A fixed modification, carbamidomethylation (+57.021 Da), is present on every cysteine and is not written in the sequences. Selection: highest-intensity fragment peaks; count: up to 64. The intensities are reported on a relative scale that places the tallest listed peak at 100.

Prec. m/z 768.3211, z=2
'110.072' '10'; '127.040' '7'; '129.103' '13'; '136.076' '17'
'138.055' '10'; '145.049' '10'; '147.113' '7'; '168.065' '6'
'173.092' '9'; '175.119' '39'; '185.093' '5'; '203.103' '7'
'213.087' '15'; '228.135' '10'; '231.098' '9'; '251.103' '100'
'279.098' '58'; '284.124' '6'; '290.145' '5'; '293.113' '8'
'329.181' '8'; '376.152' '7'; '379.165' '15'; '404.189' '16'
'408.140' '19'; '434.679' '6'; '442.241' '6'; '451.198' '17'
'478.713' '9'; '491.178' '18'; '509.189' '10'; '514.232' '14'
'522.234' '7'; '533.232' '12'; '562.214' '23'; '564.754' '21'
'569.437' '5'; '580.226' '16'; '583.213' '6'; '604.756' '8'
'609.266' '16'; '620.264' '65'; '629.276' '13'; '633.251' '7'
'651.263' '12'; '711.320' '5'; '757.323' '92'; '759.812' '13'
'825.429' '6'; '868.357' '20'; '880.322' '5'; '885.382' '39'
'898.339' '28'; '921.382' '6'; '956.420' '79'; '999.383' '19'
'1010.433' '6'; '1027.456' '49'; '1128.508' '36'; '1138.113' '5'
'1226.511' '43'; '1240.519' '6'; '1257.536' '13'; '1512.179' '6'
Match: DYETAAQHSENDR
Certainty: 0.99
Runners-up: n/a
Modifications: none
Chemical formula: C61H90N20O27
Monoisotopic mass: 1534.6284 Da
Mass error: -0.5 ppm
Intensity explained: 77%
Bonds covered: 11 of 12
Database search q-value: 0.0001
Protein: DnaJ homolog subfamily C member 3 (dnajc3a, A0A671UV41)
Position in protein: 366-378
Taxon: Sparus aurata
Observed mass: 1534.628 Da
Peak identities: y(1) = 175.119, y(2) = 290.145, y(3) = 404.189, y(4) = 533.232, y(5) = 620.264, y(6) = 757.323, y(6)^2 = 379.165, y(7) = 885.382, y(8) = 956.420, y(8)^2 = 478.713, y(9) = 1027.456, y(9)^2 = 514.232, y(10) = 1128.508, y(10)^2 = 564.754, y(11) = 1257.536, y(11)^2 = 629.276, b(2) = 279.098, b(3) = 408.140, b(4) = 509.189, b(5) = 580.226, b(6) = 651.263, y(7)-NH3 = 868.357, y(7)-NH3^2 = 434.679, y(9)-NH3 = 1010.433, y(11)-NH3 = 1240.519, b(4)-H2O = 491.178, b(5)-H2O = 562.214, b(6)-H2O = 633.251, a(2) = 251.103, prec-NH3^2 = 759.812, TA internal = 173.092, ET-CO internal = 203.103, ET-H2O internal = 213.087, ET internal = 231.098, YE internal = 293.113, imm H = 110.072, imm Y = 136.076

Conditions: Organism(s): Sparus aurata. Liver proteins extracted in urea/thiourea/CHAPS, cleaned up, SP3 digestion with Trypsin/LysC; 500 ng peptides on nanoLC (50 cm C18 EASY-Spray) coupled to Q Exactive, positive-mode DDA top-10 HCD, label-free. Sample conditions: material: liver; trial: net handling; time: 45 days. Proteins were digested with trypsin. The instrument was Q Exactive.